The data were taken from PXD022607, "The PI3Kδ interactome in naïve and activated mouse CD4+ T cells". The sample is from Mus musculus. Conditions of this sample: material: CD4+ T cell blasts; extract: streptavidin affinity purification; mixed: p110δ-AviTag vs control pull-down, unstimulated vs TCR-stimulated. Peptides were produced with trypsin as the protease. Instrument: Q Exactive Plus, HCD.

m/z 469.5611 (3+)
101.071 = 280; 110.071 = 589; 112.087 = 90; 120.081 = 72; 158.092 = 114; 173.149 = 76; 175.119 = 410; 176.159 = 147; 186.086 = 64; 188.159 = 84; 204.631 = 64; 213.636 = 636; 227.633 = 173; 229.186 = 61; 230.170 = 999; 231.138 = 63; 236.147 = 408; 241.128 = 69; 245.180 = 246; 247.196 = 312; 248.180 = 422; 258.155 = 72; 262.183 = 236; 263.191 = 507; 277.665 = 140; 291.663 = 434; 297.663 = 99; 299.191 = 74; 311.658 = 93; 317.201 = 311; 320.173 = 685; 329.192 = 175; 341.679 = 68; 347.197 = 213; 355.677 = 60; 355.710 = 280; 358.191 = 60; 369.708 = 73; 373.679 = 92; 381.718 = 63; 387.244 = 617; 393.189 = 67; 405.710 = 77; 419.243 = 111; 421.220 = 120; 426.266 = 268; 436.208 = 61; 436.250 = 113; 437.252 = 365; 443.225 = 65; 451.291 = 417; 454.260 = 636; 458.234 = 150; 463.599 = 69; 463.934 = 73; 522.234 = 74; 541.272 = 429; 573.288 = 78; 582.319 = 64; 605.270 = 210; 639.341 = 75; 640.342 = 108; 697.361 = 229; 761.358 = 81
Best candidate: [TMT6plex]-SHQGVM[Oxidation]EAM[Oxidation]R
Conf.: 0.99
Modified residues: a TMT 6/10/11-plex tag on the N-terminus, oxidation on M6 and oxidation on M9
Chemical formula: C53[13C]4H96N17[15N]O19S2
Theoretical neutral mass: 1405.6645 Da
Bonds covered: 8 of 9
From protein: Unconventional myosin-Ig (Myo1g, Q5SUA5)
Location: 257-266
Organism: Mus musculus
Neutral mass: 1405.661 Da
Ions assigned:
175.119  y1
393.189  y3
522.234  y4
317.201  b1
454.260  b2
227.633  b2^2
582.319  b3
291.663  b3^2
639.341  b4
320.173  b4^2
369.708  b5^2
443.225  b6^2
158.092  y1-17
258.155  y2-64
329.192  y3-64
458.234  y4-64
605.270  y5-64
761.358  y7-64
436.250  b2-18
311.658  b4-17^2
426.266  a2
101.071  immonium Q
110.071  immonium H
112.087  immonium R-17
230.170  whole tag